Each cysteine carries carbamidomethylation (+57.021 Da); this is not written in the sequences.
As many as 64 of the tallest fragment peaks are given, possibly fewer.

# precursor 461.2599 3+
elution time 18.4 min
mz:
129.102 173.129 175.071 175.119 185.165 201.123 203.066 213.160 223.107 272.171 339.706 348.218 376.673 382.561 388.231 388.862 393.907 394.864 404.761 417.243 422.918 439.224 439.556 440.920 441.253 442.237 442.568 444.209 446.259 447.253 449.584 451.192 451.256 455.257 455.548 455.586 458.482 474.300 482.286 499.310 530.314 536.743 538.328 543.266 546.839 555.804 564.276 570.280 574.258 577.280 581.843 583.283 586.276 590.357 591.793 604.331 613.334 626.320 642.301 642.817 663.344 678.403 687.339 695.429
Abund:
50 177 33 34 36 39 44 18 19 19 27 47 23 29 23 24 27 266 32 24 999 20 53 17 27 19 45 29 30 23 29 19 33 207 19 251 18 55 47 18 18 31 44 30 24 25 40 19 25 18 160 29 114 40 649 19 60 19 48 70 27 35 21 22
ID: DSSQRLPVARPR [0.99]
Mods: none
Chemical formula: C57H100N22O18
Monoisotopic mass: 1380.7586 Da
Precursor mass error: -0.5 ppm
Bonds covered: 8 of 11
Ion assignments: a2 at 175.07, y1 at 175.12, b2 at 203.07, y2 at 272.17, y6-NH3²⁺ at 339.71, y6²⁺ at 348.22, y10³⁺ at 393.91, y7²⁺ at 404.76, y11³⁺ at 422.92, b8²⁺ at 442.24, parent-H2O³⁺ at 455.26, parent-NH3³⁺ at 455.59, y8-NH3²⁺ at 474.30, y4-NH3 at 482.29, y4 at 499.31, y9-NH3²⁺ at 538.33, y9²⁺ at 546.84, b10²⁺ at 555.80, b5 at 574.26, y10-NH3²⁺ at 581.84, y10²⁺ at 590.36, b11²⁺ at 604.33, y6-NH3 at 678.40, b6 at 687.34, y6 at 695.43

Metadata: Experimental condition: run type: standard. Fragmentation = HCD. These are synthetic peptides, not a digest.